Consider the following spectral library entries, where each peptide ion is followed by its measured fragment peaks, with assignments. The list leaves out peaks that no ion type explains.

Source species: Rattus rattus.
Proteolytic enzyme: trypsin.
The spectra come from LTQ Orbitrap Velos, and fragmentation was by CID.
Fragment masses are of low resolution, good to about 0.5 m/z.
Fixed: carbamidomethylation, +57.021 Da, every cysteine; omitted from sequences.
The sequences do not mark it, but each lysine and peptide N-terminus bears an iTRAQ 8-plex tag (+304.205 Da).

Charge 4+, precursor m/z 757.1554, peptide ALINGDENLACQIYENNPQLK
623.08 (100) <b9(2+)>
859.33 (68) <b13(2+)>
451.41 (47) <y1>
789.63 (37) <y4>
891.74 (35) <y12(2+)>
564.46 (30) <y2>
655.51 (30) <y8(2+)>
856.28 (27) <y11(2+)>
395.46 (25) <y4(2+)>
1119.32 (21) <b17(2+)>
658.34 (17) <b10(2+)>
602.50 (16) <b3>
1131.63 (14) <b8>
1017.68 (11) <y6>
1315.69 (11) <b10>
489.39 (11) <b2>
452.41 (11) <y1 isotope>
790.64 (10) <y4 isotope>
566.48 (10) <b8(2+)>
940.89 (10) <b14(2+)>
376.37 (8) <b1>
565.45 (8) <y2 isotope>
716.60 (8) <b4>
1244.69 (7) <b9>
692.61 (6) <y3>
1132.69 (6) <b8 isotope>
1245.80 (6) <b9 isotope>
888.63 (6) <b6>
775.95 (5) <y10(2+)>
903.68 (5) <y5>
802.50 (5) <b12(2+)>
1018.68 (4) <y6 isotope>
603.47 (3) <b3 isotope>
Certainty: 0.90